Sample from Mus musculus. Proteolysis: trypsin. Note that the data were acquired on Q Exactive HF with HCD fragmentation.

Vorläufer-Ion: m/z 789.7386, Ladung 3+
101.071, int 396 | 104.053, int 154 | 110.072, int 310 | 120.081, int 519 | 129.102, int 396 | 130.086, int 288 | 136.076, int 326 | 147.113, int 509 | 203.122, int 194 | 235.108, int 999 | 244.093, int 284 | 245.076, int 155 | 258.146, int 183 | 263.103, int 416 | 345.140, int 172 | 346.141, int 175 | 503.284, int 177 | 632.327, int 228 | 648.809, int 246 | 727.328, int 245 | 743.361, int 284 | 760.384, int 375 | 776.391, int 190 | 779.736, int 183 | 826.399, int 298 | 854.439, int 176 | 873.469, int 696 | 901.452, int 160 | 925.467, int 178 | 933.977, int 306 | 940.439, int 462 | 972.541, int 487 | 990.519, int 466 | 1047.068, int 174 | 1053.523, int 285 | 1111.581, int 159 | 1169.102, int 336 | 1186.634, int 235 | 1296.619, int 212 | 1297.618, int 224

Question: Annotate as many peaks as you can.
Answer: y1 +K = 147.113, y4 +NLE = 503.284, y5 +E = 632.327, y6 +Q = 760.384, y7 +L = 873.469, y8 +V = 972.541, y10 +DV = 1186.634, b3 +VMD = 346.141, b6 +MHL = 727.328, b7 +V = 826.399, b8 +N = 940.439, b9 +I = 1053.523, b11 +QD = 1296.619, b11++ = 648.809, y1-H2O = 129.102, y1-NH3 = 130.086, y2-H2O = 258.146, y6-NH3 = 743.361, a2 = 203.122, QD internal = 244.093, Imm-Q = 101.071, Imm-M = 104.053, Imm-H = 110.072, b11 isotope = 1297.618

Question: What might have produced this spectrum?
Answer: VMDMHLVNIQDVVLQENLEK (0.99)

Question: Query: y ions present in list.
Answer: y1, y4, y5, y6, y7, y8 and y10.

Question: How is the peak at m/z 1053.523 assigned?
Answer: Ion b9 is the peak at m/z 1053.523: the first 9 residues (VMDMHLVNI), charge 1+.

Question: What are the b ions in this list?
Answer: b3, b6, b7, b8, b9 and b11.

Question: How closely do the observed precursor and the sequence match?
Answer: theoretical_mz=789.7397; error=-1.4 ppm.